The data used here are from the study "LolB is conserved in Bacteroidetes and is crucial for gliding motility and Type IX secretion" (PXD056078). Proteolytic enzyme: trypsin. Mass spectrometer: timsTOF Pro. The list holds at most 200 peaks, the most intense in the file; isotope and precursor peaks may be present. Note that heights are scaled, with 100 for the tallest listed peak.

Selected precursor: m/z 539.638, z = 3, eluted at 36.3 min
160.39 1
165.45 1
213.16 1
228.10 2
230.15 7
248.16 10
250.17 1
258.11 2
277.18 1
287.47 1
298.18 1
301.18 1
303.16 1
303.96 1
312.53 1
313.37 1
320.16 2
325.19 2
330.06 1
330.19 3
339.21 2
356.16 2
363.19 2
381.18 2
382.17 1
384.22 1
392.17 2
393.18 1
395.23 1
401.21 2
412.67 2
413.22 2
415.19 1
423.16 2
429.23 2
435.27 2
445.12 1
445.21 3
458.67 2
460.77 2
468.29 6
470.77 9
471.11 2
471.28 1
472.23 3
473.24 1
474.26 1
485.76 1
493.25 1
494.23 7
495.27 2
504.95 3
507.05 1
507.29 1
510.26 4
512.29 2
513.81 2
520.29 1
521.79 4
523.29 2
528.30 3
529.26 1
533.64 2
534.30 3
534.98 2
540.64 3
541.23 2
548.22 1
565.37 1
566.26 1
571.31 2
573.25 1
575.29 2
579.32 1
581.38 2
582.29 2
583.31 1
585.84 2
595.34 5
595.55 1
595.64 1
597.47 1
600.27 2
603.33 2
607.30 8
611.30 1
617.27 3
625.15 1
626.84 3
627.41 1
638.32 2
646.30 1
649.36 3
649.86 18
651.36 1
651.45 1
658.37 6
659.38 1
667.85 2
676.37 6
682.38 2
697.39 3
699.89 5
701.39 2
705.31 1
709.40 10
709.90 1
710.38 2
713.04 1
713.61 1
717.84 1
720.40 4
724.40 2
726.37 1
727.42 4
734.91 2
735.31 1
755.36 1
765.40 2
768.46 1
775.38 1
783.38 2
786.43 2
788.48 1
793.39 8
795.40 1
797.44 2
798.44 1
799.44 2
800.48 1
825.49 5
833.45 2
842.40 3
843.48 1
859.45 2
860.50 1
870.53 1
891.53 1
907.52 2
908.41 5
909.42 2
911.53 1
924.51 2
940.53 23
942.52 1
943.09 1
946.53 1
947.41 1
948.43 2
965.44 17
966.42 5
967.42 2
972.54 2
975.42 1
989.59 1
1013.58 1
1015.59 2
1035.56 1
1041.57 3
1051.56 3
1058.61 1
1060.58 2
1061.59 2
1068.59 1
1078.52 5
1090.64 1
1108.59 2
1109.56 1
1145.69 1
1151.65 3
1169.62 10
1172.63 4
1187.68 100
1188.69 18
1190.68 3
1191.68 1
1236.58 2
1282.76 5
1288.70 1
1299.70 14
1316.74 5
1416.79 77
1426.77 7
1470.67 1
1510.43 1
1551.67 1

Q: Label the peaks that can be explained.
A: 248.16 (y2 +TK), 363.19 (y3 +D), 510.26 (y4 +F), 720.40 (y6 +PI), 989.59 (y8 +IR), 1090.64 (y9 +T), 1187.68 (y10 +P), 658.37 (y11^2+ +Q), 1416.79 (y12 +T), 972.54 (y8-NH3), 585.84 (y10-NH3^2+), 649.36 (y11-H2O^2+), 649.86 (y11-NH3^2+), 699.89 (y12-H2O^2+), 611.30 (b6-NH3), 724.40 (b7-NH3), 676.37 (b12-H2O^2+), 533.64 (precursor-H2O^3+), 468.29 (internal PTIR), 1188.69 (y10 isotope)

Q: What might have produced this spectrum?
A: SLTQPTIRPIFDTK (good)